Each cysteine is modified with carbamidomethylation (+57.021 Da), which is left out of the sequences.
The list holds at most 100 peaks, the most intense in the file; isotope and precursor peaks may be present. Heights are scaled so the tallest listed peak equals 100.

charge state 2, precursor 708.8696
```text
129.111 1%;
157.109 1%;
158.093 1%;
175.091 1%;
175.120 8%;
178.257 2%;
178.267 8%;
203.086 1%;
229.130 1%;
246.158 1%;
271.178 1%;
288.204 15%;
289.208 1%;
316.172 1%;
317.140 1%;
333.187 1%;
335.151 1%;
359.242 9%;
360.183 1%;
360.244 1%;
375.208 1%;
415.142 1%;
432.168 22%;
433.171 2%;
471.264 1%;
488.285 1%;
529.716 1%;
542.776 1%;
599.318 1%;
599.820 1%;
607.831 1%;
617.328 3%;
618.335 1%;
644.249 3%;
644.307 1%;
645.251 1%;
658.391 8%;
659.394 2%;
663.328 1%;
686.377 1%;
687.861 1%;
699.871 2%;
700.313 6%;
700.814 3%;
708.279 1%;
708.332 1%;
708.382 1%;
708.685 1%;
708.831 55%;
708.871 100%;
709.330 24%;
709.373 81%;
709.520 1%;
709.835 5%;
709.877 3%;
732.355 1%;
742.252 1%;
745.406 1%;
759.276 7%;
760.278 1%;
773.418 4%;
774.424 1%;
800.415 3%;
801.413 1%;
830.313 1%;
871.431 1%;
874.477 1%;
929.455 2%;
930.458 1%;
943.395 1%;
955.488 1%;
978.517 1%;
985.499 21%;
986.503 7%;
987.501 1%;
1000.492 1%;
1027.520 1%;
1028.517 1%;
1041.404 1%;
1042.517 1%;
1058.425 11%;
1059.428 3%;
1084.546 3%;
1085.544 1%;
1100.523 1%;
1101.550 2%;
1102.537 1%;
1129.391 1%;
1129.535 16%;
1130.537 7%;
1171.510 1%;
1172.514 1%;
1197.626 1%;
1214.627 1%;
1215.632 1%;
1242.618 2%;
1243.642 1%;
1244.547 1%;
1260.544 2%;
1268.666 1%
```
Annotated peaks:
mz,ion
157.109,y1-H2O
158.093,y1-NH3
175.091,a2
175.120,y1
203.086,b2
271.178,y2-NH3
288.204,y2
289.208,y2 M+1
316.172,b3
488.285,y4
542.776,y10-NH3 2+
599.318,y5-H2O
607.831,y11 2+
617.328,y5
618.335,y5 M+1
699.871,precursor-H2O 2+
708.871,precursor 2+
709.373,precursor 2+ M+1
709.877,precursor 2+ M+2
732.355,y6
800.415,b8
801.413,b8 M+1
871.431,y7-NH3
929.455,b9
930.458,b9 M+1
1000.492,b10
1027.520,y9-NH3
1028.517,y9-NH3 M+1
1084.546,y10-NH3
1085.544,y10-NH3 M+1
1129.535,b11
1130.537,b11 M+1
1197.626,y11-NH3
1214.627,a12
1242.618,b12
1268.666,y12-NH3
ID: MALGGVRDEAEIR
Match confidence: secure
Modified residues: none
Formula: C58H101N19O20S
Theoretical neutral mass: 1415.7191 Da
Precursor error: +3.9 ppm
Matched intensity: 53%
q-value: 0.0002
From protein: Lon protease (lon, Q2K9U5)
Residues: 382-394
Species: Rhizobium etli
Stretches of unproven order: M1-A2, G4-R7
Looks chimeric with: RCDPDDALDIAR, 2+, precursor 708.83. Ions: y2 246.158, b2 317.140, y3 359.242, b3 432.168, b5 644.249, y6 658.391, b6 759.276, y7 773.418, b7 830.313, b8 943.395, y9 985.499, b9 1058.425, y10 1100.523, b10 1171.510

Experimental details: The sample under study is from Rhizobium etli CFN 42. Sample conditions: strain: CFN42; material: bacteroids from root nodules; setting: symbiosis with Phaseolus vulgaris; time: 18 days post-inoculation. Proteolysis: trypsin. Mass spectrometer LTQ, fragmentation HCD.